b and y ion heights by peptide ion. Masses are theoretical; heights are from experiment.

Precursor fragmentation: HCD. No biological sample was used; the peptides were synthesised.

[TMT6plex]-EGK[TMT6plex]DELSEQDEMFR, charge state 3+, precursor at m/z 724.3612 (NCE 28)
175.119 (Intensität 32) (y1)
322.187 (Intensität 5) (y2)
359.213 (Intensität 13) (b1)
444.763 (Intensität 86) (b4 2+)
453.228 (Intensität 17) (y3)
509.284 (Intensität 36) (b5 2+)
565.827 (Intensität 31) (b6 2+)
582.270 (Intensität 51) (y4)
609.343 (Intensität 20) (b7 2+)
673.864 (Intensität 33) (b8 2+)
737.893 (Intensität 9) (b9 2+)
795.407 (Intensität 100) (b10 2+)
825.356 (Intensität 14) (y6)
859.928 (Intensität 51) (b11 2+)
906.935 (Intensität 21) (y13 2+)
925.448 (Intensität 21) (b12 2+)
998.982 (Intensität 23) (b13 2+)
1041.431 (Intensität 19) (y8)
1154.515 (Intensität 10) (y9)
1283.557 (Intensität 14) (y10)

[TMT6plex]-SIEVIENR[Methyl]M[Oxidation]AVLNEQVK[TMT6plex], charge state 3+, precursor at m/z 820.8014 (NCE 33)
317.202 (Intensität 33) (b1)
376.276 (Intensität 94) (y1)
430.286 (Intensität 17) (b2)
475.344 (Intensität 47) (y2)
559.329 (Intensität 42) (b3)
592.845 (Intensität 20) (b8 2+)
603.403 (Intensität 48) (y3)
658.397 (Intensität 42) (b4)
666.363 (Intensität 11) (b9 2+)
732.445 (Intensität 31) (y4)
751.416 (Intensität 18) (b11 2+)
771.481 (Intensität 48) (b5)
780.940 (Intensität 68) (y11 2+)
807.958 (Intensität 17) (b12 2+)
845.461 (Intensität 15) (y12 2+)
846.488 (Intensität 56) (y5)
900.524 (Intensität 100) (b6)
929.501 (Intensität 19) (b14 2+)
951.538 (Intensität 29) (y14 2+)
959.572 (Intensität 55) (y6)
993.530 (Intensität 21) (b15 2+)
1014.567 (Intensität 23) (b7)
1016.059 (Intensität 16) (y15 2+)
1058.641 (Intensität 19) (y7)
1072.601 (Intensität 17) (y16 2+)
1129.678 (Intensität 18) (y8)

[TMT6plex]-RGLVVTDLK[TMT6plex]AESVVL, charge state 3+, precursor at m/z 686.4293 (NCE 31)
132.102 (Intensität 18) (y1)
231.170 (Intensität 55) (y2)
328.226 (Intensität 7) (b4 2+)
377.760 (Intensität 9) (b5 2+)
386.271 (Intensität 2) (b1)
428.284 (Intensität 7) (b6 2+)
485.798 (Intensität 61) (b7 2+)
542.340 (Intensität 9) (b8 2+)
655.445 (Intensität 5) (b4)
720.969 (Intensität 30) (b9 2+)
754.514 (Intensität 5) (b5)
756.487 (Intensität 18) (b10 2+)
821.009 (Intensität 39) (b11 2+)
864.525 (Intensität 98) (b12 2+)
914.059 (Intensität 100) (b13 2+)
963.593 (Intensität 23) (b14 2+)
970.588 (Intensität 9) (b7)
974.608 (Intensität 5) (y7)
1087.692 (Intensität 5) (y8)